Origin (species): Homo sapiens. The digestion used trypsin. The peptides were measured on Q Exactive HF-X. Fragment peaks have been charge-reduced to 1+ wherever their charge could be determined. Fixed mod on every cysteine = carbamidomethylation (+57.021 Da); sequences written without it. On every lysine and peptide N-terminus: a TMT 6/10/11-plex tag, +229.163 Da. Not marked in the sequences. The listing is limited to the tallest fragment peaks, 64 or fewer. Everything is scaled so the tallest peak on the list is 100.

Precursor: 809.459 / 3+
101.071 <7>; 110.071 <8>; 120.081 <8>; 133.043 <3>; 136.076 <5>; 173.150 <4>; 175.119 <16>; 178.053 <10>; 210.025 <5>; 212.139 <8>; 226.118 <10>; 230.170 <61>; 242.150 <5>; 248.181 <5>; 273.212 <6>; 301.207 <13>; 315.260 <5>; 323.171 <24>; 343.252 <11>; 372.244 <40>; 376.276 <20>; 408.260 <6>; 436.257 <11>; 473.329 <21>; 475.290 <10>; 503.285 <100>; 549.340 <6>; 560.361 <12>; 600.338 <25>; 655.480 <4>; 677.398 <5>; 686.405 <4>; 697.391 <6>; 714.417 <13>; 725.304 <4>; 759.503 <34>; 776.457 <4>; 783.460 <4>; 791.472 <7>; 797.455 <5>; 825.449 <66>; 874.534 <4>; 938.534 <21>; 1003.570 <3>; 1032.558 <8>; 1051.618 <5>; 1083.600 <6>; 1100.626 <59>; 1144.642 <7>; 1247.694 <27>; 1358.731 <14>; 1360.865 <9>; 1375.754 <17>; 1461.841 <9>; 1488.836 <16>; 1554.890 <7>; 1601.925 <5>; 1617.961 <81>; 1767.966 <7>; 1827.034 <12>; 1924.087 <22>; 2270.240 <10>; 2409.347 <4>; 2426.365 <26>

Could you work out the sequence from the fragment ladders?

Neutral mass 2425.355 Da (precursor m/z 809.459, 3+).

y ladder from the C-terminus, baseline water + proton = 19.018:
y1 175.119: +156.101 = R
y(n) 759.503: +584.384 = a gap, not read here
y(n) 874.534: +115.031 = D
y(n) 1003.570: +129.036 = E
y(n) 1100.626: +97.056 = P
y(n) 1247.694: +147.068 = F
y(n) 1375.754: +128.060 = Q
y(n) 1488.836: +113.082 = L/I
y(n) 1601.925: +113.089 = L/I
y(n) 1827.034: +225.109 = maybe P + Q; order not shown
y(n) 1924.087: +97.053 = P
Delta (MH+ - last y): 502.28 = maybe C(+57.02) + L/I, or S + W, after taking off the terminal +229.16; order not shown

Starting from a proton (1.007), the b series reads from the N-terminus:
b1 301.207: +300.200 = A with the terminal +229.16
b2 372.244: +71.037 = A
b3 503.285: +131.041 = M
b4 600.338: +97.053 = P
b5 697.391: +97.053 = P
b6 825.449: +128.058 = Q
b7 938.534: +113.085 = L/I
b8 1051.618: +113.084 = L/I

The steps fix AAMPPQLLQFPED[584.384 Da]R, where a mass stands for residues that they leave open. Each L may be isoleucine.

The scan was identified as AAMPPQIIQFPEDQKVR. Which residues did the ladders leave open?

584.384: QK[TMT6plex]V, 584.385 by calculation
The whole peptide comes to 2425.356 Da, against 2425.355 measured.

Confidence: 99%
Identified fragments:
* 175.119 = y1
* 759.503 = y4
* 874.534 = y5
* 1003.570 = y6
* 1100.626 = y7
* 1247.694 = y8
* 1375.754 = y9
* 1488.836 = y10
* 1601.925 = y11
* 1827.034 = y13
* 1924.087 = y14
* 301.207 = b1
* 372.244 = b2
* 503.285 = b3
* 600.338 = b4
* 697.391 = b5
* 825.449 = b6
* 938.534 = b7
* 1051.618 = b8
* 1083.600 = y7-NH3
* 1358.731 = y9-NH3
* 273.212 = a1
* 475.290 = a3
* 797.455 = a6
* 2426.365 = parent
* 226.118 = int(PQ)
* 242.150 = int(QI)
* 323.171 = int(PPQ)
* 436.257 = int(PPQI)
* 549.340 = int(PPQII)
* 677.398 = int(PPQIIQ)
* 101.071 = imm. Q
* 120.081 = imm. F
* 230.170 = tag ion